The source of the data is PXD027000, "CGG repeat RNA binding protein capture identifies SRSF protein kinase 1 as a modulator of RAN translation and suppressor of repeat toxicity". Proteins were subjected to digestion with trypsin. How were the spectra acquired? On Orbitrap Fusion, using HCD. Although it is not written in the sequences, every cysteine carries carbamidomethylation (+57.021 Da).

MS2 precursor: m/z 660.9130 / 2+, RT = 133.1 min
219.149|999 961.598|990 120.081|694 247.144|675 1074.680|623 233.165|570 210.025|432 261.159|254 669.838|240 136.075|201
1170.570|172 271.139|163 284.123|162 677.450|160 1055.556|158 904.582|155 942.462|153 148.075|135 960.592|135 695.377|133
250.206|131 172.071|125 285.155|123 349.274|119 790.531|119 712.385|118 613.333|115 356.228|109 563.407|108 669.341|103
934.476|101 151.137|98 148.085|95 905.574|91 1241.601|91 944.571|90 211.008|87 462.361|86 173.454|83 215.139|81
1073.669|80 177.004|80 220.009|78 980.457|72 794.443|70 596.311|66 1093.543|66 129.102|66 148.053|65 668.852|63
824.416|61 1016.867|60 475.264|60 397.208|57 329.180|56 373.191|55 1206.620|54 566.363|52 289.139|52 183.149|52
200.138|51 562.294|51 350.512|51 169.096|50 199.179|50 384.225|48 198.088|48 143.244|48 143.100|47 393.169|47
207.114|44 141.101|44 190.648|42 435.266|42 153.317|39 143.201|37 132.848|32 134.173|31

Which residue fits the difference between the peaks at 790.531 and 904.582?
The two peaks differ by 114.051; this matches asparagine (N), residue mass 114.043.

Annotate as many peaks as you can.
151.137 is y(1) +K[+4.0251]; 250.206 is y(2) +V; 349.274 is y(3) +V; 462.361 is y(4) +L; 563.407 is y(5) +T; 677.450 is y(6) +N; 790.531 is y(7) +L; 904.582 is y(8) +N; 961.598 is y(9) +G; 1074.680 is y(10) +I; 247.144 is b(2) +VF; 944.571 is y(9)-NH3; 219.149 is a(2); 172.071 is int. GN; 215.139 is int. TL; 233.165 is int. FI-CO; 261.159 is int. FI; 285.155 is int. IGN; 329.180 is int. LNT; 120.081 is Imm-F

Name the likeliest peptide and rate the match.
VFIGNLNTLVVK[+4.0251]
Chance of being right: 99%

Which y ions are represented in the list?
y1, y2, y3, y4, y5, y6, y7, y8, y9 and y10.